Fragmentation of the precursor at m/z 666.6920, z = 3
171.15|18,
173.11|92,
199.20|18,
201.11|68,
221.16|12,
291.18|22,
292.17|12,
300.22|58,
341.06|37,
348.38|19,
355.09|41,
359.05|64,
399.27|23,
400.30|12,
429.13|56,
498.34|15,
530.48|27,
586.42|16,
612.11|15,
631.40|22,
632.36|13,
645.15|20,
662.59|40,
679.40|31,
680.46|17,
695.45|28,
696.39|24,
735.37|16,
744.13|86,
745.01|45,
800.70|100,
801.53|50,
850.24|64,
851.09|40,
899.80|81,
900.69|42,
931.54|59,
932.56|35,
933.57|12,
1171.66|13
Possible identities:
  SIVVLYTYKPQEEAMVK: 99%
Modifications: none
Calculated monoisotopic mass: 1997.0544 Da
Share of listed intensity explained: 51%
Cleavages seen: 8 of 16
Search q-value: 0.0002
Protein's organism: Ruminiclostridium cellulolyticum
Residues the ladder does not order: S1-I2, P10-K17
Marked peaks: 931.54 -> y8, 530.48 -> y9 2+, 612.11 -> y10 2+, 662.59 -> y11 2+, 744.13 -> y12 2+, 800.70 -> y13 2+, 850.24 -> y14 2+, 899.80 -> y15 2+, 201.11 -> b2, 300.22 -> b3, 399.27 -> b4, 173.11 -> a2, 932.56 -> y8 M+1

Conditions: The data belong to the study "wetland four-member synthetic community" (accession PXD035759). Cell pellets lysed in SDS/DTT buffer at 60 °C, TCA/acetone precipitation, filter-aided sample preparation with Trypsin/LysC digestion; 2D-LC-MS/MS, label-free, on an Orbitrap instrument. Sample conditions: organism: Ruminiclostridium cellulolyticum + Desulfovibrio vulgaris + Methanospirillum hungatei + Methanosaeta concilii; strain: H10 + Hildenborough + JF-1 + GP6; material: cells (quad-culture cell pellet); medium: modified VM medium with 10 g/L cellulose. Enzyme: trypsin. Spectra from LTQ Orbitrap Elite, fragmentation method HCD. Low-resolution MS/MS; allow 0.5 m/z on fragment masses.